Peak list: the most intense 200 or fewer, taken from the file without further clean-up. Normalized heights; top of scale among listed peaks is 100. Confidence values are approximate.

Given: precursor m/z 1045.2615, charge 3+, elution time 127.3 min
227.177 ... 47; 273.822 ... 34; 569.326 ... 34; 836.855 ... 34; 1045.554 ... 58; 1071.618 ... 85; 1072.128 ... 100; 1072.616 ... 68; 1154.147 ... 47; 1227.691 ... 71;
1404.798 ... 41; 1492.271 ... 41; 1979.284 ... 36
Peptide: IIVENLFYPVTLDVLHQIFSKFGTVLK
How sure: 60%
Could also be: none of these - 40%
Neutral mass: 3132.763 Da
Annotation:
* 1072.128 = y19++ isotope
* 1071.618 = y19++
* 227.177 = b2+
* 1404.798 = y12+
* 569.326 = b5+

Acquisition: Sample from Mus musculus. The protease here was trypsin. Fragmentation: HCD; instrument: Orbitrap Exploris 480.